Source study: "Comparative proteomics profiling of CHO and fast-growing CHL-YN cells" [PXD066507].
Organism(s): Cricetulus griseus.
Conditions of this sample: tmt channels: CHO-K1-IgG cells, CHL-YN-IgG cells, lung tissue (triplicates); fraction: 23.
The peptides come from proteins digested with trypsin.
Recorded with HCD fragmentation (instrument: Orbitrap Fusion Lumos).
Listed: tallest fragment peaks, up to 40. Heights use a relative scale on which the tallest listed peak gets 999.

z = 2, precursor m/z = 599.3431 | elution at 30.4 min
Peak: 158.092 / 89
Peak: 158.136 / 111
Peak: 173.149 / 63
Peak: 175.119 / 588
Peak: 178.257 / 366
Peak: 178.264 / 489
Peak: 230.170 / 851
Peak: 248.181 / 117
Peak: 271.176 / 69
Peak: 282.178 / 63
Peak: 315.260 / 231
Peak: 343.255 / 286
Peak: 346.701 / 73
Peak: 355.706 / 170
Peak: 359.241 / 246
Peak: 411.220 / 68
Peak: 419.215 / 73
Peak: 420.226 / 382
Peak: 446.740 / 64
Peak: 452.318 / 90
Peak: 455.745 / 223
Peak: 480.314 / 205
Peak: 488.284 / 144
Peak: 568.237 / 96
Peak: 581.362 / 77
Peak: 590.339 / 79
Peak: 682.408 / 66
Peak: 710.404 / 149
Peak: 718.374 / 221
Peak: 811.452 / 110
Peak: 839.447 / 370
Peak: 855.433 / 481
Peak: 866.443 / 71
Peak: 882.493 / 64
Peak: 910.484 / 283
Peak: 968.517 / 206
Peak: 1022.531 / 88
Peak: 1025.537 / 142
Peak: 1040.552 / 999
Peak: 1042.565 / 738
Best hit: [+229.1629]-LHTEEAIR (confidence 99%)
Molecular formula: C49[13C]4H89N14[15N]O16
Theoretical neutral mass: 1196.6716 Da
Bond coverage: 7 of 7
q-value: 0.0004
Observed mass: 1196.672 Da
Assigned peaks:
| m/z | ion |
|---|---|
| 158.092 | y(1)-NH3 |
| 175.119 | y(1) |
| 230.170 | cleaved tag |
| 271.176 | y(2)-NH3 |
| 315.260 | a(1) |
| 343.255 | b(1) |
| 346.701 | b(4)-H2O++ |
| 355.706 | b(4)++ |
| 359.241 | y(3) |
| 411.220 | b(5)-H2O++ |
| 419.215 | y(7)-H2O++ |
| 420.226 | b(5)++ |
| 446.740 | b(6)-H2O++ |
| 452.318 | a(2) |
| 455.745 | b(6)++ |
| 480.314 | b(2) |
| 488.284 | y(4) |
| 581.362 | b(3) |
| 590.339 | precursor-H2O++ |
| 682.408 | a(4) |
| 710.404 | b(4) |
| 718.374 | y(6) |
| 811.452 | a(5) |
| 839.447 | b(5) |
| 855.433 | y(7) |
| 882.493 | a(6) |
| 910.484 | b(6) |